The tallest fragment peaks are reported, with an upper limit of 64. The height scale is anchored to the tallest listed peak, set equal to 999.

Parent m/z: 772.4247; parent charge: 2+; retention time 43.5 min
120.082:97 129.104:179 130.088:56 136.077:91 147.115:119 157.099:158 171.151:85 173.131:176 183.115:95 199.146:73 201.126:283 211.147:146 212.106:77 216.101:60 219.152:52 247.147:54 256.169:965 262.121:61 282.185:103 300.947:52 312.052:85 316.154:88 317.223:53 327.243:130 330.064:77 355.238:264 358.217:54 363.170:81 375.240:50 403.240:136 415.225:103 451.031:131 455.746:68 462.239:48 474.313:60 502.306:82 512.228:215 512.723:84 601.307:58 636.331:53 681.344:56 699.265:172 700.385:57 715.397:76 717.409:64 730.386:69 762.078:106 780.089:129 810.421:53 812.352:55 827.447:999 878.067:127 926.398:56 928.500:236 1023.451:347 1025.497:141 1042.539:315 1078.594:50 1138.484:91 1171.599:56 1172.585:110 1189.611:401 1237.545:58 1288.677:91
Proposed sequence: GVVVFNTPGGNANAVK
How sure: firm, 99%
Monoisotopic mass: 1542.8154 Da
Mass error: +12.6 ppm
Matched intensity: 59%
Bond coverage: 10 of 15
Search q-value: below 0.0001
Neutral mass: 1542.835 Da
Stretches of unproven order: G1-V2, N6-T7, A12-N13, A14-V15
Explained peaks: [(120.082, "immonium F"), (129.104, "a2"), (130.088, "y1-NH3"), (147.115, "y1"), (157.099, "b2"), (171.151, "int(VV-CO)"), (199.146, "int(VV)"), (212.106, "int(PGG)"), (216.101, "int(NT)"), (219.152, "int(VF-CO)"), (247.147, "int(VF)"), (256.169, "b3"), (262.121, "int(FN)"), (317.223, "y3"), (327.243, "a4"), (355.238, "b4"), (363.170, "int(FNT)"), (455.746, "y10-H2O 2+"), (462.239, "int(VFNT)"), (474.313, "a5"), (502.306, "b5"), (636.331, "y13-NH3 2+"), (730.386, "y8"), (810.421, "y9-NH3"), (827.447, "y9"), (928.500, "b10"), (1042.539, "b11"), (1171.599, "y12-H2O"), (1172.585, "y12-NH3"), (1189.611, "y12"), (1288.677, "y13")]

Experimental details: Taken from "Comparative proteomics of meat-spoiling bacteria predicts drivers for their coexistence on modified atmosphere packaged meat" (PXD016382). Sample conditions: material: bacterial cells; medium: meat simulation medium; time: exponential growth phase. Digestion of the proteins employed trypsin. The mass spectrometer used was Q Exactive HF-X, with HCD as the fragmentation method.